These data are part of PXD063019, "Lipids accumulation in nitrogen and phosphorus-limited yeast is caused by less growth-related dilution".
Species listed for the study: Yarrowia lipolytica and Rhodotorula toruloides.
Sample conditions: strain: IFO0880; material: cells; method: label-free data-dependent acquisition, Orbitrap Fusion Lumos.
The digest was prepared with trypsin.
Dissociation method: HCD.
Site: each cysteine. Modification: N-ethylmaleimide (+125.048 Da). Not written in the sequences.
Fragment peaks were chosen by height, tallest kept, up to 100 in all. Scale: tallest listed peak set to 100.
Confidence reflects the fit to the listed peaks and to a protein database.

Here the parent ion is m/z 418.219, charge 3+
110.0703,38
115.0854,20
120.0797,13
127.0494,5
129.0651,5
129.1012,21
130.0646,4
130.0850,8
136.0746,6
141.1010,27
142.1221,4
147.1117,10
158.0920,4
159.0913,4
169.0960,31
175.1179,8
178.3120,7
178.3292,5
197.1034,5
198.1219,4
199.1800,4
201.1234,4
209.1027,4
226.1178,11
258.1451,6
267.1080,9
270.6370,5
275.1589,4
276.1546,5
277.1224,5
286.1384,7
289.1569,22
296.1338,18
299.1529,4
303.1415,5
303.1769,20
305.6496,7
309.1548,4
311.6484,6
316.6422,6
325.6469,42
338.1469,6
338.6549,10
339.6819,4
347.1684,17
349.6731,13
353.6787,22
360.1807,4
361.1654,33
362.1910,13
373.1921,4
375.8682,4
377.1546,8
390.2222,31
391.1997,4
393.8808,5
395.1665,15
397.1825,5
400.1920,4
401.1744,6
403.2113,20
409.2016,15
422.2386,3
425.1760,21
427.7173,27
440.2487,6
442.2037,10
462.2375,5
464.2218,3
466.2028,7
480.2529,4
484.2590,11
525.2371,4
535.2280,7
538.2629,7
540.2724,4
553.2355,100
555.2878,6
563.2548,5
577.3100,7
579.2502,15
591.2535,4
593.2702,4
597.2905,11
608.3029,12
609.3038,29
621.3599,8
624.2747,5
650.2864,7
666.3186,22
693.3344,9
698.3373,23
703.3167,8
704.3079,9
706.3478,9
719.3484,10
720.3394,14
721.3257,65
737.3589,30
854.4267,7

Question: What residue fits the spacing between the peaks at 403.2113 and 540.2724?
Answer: With a residue mass of 137.0589, histidine (H) matches the gap of 137.0611.

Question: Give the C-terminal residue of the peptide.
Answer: Arginine, i.e. R.

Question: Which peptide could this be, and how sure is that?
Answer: GDILGVTGHPMR, probability 99%

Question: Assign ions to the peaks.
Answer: 175.1179 -> y1, 403.2113 -> y3, 540.2724 -> y4, 270.6370 -> y4²⁺, 597.2905 -> y5, 698.3373 -> y6, 349.6731 -> y6²⁺, 854.4267 -> y8, 427.7173 -> y8²⁺, 484.2590 -> y9²⁺, 286.1384 -> b3, 158.0920 -> y1-NH3, 258.1451 -> a3, 110.0703 -> H immonium

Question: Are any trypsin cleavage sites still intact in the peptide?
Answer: None.

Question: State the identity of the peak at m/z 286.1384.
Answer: The signal at m/z 286.1384 is annotated b3: the first 3 residues (GDI), charge 1+.

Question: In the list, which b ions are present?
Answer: b3.

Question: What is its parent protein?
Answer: Lysine--tRNA ligase (RHTO0S_06e00870g, A0A061B118, Rhodotorula toruloides), residues 233 to 244 (other genes whose proteins hold it: 2).